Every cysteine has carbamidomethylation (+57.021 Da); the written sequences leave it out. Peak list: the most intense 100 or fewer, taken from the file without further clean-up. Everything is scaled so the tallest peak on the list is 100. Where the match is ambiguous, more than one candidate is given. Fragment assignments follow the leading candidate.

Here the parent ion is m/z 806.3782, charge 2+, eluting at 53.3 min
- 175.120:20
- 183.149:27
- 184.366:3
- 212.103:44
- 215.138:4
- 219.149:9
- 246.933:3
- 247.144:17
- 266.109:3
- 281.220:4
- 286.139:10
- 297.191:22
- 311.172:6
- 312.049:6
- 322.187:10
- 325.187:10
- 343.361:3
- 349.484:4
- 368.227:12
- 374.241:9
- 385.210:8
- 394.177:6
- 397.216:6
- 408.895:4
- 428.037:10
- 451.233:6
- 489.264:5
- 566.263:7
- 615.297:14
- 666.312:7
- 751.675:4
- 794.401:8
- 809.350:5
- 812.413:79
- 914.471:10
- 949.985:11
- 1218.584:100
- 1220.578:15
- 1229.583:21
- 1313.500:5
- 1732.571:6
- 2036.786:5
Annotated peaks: y1 (175.120) | y2 (322.187) | y3 (451.233) | y4 (566.263) | y6 (809.350) | y11 (1218.584) | b2 (247.144) | b3 (394.177) | a2 (219.149)
Shortlist: {"FVM(ox)PGAALNEDEFR": 0.99}
Modified residues: oxidation on M3

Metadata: Recorded for this sample: organism: Bacillus sp. Protease used: trypsin.